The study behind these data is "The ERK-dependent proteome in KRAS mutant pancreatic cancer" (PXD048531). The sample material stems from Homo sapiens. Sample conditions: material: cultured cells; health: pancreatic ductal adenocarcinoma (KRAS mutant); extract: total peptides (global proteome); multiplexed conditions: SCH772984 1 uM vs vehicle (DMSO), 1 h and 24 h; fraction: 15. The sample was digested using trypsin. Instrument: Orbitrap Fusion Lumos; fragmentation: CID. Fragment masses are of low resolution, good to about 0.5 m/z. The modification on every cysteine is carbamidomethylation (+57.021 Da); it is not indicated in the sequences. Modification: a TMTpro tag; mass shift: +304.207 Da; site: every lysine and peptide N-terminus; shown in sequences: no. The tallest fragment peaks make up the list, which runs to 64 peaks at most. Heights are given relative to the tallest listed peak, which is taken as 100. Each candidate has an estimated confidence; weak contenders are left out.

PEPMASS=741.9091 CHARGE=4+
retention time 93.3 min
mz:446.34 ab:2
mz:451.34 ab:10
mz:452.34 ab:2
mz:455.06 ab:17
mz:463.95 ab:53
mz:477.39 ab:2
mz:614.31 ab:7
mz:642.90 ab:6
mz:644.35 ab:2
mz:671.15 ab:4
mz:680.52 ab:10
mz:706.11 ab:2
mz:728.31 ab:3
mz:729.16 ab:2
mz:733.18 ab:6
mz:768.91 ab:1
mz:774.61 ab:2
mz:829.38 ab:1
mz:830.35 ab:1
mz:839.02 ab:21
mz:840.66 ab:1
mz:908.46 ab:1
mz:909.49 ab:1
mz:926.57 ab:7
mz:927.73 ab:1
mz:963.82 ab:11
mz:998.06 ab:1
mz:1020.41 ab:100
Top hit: EPIPVLPTVHYNM(ox)GGIPTNYK
How sure: fairly high, 90%
Modified residues: oxidation on M13
Molecular formula: C124[13C]14H216N28[15N]4O37S
Mass error: -0.1 ppm
Bond coverage: 5 of 20
Species: Homo sapiens
Neutral mass: 2963.607 Da
Fragment annotation: 451.34 y1; 614.31 y2; 728.31 y3; 926.57 y5; 463.95 y5^2; 963.82 b15^2; 1020.41 b16^2; 452.34 y1 iso1; 927.73 y5 iso1